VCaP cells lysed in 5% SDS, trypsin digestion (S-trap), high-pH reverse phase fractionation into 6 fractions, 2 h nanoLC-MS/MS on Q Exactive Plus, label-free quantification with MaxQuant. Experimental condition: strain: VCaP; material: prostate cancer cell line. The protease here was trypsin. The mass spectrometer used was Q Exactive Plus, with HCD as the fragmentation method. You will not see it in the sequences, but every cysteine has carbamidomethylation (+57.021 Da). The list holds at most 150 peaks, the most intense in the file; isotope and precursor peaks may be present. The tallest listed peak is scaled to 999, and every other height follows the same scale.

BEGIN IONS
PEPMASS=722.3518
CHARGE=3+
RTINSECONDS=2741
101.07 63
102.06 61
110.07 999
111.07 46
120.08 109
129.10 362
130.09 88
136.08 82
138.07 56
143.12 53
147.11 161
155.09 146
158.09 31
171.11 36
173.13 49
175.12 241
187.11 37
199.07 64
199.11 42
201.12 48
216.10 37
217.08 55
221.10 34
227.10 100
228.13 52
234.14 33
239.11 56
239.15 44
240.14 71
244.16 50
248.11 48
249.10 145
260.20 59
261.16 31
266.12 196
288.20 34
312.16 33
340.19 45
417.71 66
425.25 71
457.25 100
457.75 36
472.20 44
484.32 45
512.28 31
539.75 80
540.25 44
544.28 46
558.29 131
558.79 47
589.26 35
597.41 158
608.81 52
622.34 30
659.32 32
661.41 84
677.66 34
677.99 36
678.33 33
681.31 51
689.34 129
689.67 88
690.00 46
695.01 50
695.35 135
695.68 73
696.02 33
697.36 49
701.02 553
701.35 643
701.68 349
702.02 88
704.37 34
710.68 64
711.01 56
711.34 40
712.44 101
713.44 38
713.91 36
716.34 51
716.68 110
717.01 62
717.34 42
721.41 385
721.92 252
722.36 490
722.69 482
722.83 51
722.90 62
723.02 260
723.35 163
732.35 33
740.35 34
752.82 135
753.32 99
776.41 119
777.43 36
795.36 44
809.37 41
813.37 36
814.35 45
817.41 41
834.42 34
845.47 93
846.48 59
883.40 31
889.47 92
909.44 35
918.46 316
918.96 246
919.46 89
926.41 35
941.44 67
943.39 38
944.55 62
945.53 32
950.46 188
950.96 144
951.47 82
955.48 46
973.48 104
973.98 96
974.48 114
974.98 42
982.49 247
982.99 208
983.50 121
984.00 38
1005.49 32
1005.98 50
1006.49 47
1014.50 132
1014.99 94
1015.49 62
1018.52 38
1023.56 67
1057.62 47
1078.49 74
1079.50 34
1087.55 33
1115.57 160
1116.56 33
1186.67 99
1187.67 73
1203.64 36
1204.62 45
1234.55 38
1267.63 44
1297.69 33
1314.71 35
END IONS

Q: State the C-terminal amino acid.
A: Arginine (R)

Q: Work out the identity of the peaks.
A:
175.12 y1
288.20 y2
661.41 y5
457.25 y7++
1087.55 y9
544.28 y9++
950.46 y16++
1014.50 y17++
266.12 b2
622.34 b5
834.42 b7
417.71 b7++
1078.49 b9
539.75 b9++
752.82 b13++
809.37 b14++
158.09 y1-NH3
484.32 y4-CH4SO
597.41 y5-CH4SO
712.44 y6-CH4SO
425.25 y7-CH4SO++
1023.56 y9-CH4SO
512.28 y9-CH4SO++
1267.63 y11-CH4SO
918.46 y16-CH4SO++
982.49 y17-CH4SO++
1005.49 y17-H2O++
1005.98 y17-NH3++
248.11 b2-H2O
249.10 b2-NH3
1234.55 b11-H2O
701.02 p-CH4SO+++
716.34 p-H2O+++
716.68 p-NH3+++
101.07 Q immonium
102.06 E immonium
110.07 H immonium
111.07 H immonium 13C
457.75 y7++ 13C
540.25 b9++ 13C
701.35 p-CH4SO+++ 13C
701.68 p-CH4SO+++ 13C2
702.02 p-CH4SO+++ 13C3
713.44 y6-CH4SO 13C
717.01 p-NH3+++ 13C
717.34 p-NH3+++ 13C2
753.32 b13++ 13C
918.96 y16-CH4SO++ 13C
919.46 y16-CH4SO++ 13C2
950.96 y16++ 13C
951.47 y16++ 13C2
982.99 y17-CH4SO++ 13C
983.50 y17-CH4SO++ 13C2
984.00 y17-CH4SO++ 13C3
1006.49 y17-NH3++ 13C
1079.50 b9 13C

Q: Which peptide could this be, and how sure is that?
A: HQSLRPDEDSSHDLM(ox)LLR (near certain, 99%)